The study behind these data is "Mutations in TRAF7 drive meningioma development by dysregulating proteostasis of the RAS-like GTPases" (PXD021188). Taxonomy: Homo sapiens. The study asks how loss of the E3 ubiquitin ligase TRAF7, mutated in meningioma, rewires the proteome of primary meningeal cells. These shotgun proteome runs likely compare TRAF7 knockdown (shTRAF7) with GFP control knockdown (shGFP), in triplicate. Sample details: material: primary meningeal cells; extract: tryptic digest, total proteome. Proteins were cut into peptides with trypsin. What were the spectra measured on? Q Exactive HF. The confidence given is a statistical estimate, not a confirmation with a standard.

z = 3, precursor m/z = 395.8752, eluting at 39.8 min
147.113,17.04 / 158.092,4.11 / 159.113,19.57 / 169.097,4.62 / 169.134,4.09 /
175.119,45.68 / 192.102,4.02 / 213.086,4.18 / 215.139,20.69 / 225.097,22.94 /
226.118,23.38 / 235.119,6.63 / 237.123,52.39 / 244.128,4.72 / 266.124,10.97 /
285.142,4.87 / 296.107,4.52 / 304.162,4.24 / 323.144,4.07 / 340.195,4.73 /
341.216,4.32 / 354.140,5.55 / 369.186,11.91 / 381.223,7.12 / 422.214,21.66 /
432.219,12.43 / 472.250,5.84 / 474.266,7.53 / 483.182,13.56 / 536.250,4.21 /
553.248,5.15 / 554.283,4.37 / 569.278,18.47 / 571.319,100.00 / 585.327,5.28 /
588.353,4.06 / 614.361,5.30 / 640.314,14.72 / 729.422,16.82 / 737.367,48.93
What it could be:
1. LEEDKPAVER 99%
Molecular formula: C50H84N14O19 | Precursor error: +0.0 ppm | Intensity explained: 32% | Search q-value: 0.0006 | Source protein: U3 small nucleolar RNA-associated protein 18 homolog (UTP18, Q9Y5J1) | Organism: Homo sapiens | Precursor neutral mass: 1184.604 Da | Order taken from the database: L1-E2, E3-K5, A7-V8
Fragment matches:
y1	175.119
y2	304.162
y4	474.266
y5	571.319
y8²⁺	472.250
y1-NH3	158.092
a2	215.139